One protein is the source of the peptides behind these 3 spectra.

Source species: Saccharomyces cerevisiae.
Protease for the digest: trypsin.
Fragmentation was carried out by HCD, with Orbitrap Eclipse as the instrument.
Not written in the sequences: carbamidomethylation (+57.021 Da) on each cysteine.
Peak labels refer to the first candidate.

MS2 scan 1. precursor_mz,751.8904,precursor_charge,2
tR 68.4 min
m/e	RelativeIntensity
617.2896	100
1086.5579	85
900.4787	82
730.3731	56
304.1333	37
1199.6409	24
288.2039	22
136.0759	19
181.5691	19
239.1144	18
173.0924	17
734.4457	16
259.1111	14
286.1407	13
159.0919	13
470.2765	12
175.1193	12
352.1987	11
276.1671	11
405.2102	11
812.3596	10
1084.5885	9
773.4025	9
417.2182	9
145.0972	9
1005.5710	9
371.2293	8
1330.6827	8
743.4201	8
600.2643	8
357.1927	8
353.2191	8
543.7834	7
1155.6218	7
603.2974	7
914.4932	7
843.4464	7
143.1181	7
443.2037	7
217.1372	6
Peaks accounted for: immonium K(ac) at 143.1181, a2 at 145.0972, immonium W at 159.0919, b2 at 173.0924, y1 at 175.1193, y2 at 276.1671, b3 at 304.1333, int WK[Acetyl] at 357.1927, y3 at 405.2102, b4 at 417.2182, int LWK[Acetyl] at 470.2765, y8++ at 543.7834, y5-NH3 at 600.2643, b5 at 603.2974, y5 at 617.2896, y6 at 730.3731, b6 at 773.4025, y7 at 900.4787, y8 at 1086.5579, y9 at 1199.6409, y10 at 1330.6827
Call: TAMLWK[Acetyl]IPDETR
Match confidence: high, 99%
Other contenders: none

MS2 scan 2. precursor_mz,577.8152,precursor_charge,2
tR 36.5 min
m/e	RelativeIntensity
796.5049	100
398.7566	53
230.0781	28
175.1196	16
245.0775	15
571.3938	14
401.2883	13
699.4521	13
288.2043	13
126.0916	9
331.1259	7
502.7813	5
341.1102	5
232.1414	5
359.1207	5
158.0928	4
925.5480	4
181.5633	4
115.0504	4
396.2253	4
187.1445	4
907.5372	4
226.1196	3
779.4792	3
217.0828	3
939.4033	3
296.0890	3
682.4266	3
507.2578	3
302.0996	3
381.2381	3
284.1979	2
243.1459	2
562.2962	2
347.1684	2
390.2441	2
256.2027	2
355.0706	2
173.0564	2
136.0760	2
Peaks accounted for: b2 at 115.0504, immonium K(ac)-NH3 at 126.0916, y1-NH3 at 158.0928, int GD at 173.0564, y1 at 175.1196, int DE-CO at 217.0828, int PQ at 226.1196, b3 at 230.0781, int DE at 245.0775, int K[Acetyl]L-CO at 256.2027, int K[Acetyl]L at 284.1979, y2 at 288.2043, int GDE at 302.0996, a4 at 331.1259, b4-H2O at 341.1102, b4 at 359.1207, y6-NH3++ at 390.2441, int PQK[Acetyl] at 396.2253, y6++ at 398.7566, y3 at 401.2883, y4 at 571.3938, y5-NH3 at 682.4266, y5 at 699.4521, y6-NH3 at 779.4792, y6 at 796.5049, y7-H2O at 907.5372, y7 at 925.5480
Call: GGDEPQK[Acetyl]LLR
Match confidence: high, 99%
Other contenders: none

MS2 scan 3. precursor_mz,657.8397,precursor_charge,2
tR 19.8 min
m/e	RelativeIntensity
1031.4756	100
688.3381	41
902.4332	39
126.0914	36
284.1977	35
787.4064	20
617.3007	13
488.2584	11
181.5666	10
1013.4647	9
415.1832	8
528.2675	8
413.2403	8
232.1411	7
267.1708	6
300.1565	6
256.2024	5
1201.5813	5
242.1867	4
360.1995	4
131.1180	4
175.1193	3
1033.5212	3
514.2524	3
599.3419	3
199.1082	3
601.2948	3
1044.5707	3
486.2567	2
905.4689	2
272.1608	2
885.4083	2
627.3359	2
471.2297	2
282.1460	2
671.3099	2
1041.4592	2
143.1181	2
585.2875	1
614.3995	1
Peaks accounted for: immonium K(ac)-NH3 at 126.0914, immonium K(ac) at 143.1181, y1 at 175.1193, y2 at 232.1411, a2 at 256.2024, b2-NH3 at 267.1708, int K[Acetyl]E-CO at 272.1608, int K[Acetyl]E-H2O at 282.1460, b2 at 284.1977, int K[Acetyl]E at 300.1565, y3 at 360.1995, b3 at 413.2403, int K[Acetyl]ED at 415.1832, y4-NH3 at 471.2297, y4 at 488.2584, int K[Acetyl]EDV at 514.2524, b4 at 528.2675, a5 at 599.3419, y10++ at 601.2948, y5 at 617.3007, b5 at 627.3359, y6-NH3 at 671.3099, y6 at 688.3381, y7 at 787.4064, y8-NH3 at 885.4083, y8 at 902.4332, y9-H2O at 1013.4647, y9 at 1031.4756, y10 at 1201.5813
Call: LK[Acetyl]EDVAEQQGR
Match confidence: high, 99%
Other contenders: none

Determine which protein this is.
Ribosomal RNA-processing protein 9 (RRP9, Q06506).

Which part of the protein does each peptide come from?
LKEDVAEQQGR (121-131), TAMLWKIPDETR (345-356), GGDEPQKLLR (361-370).

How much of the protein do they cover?
33 of 573 amino acid residues (6%).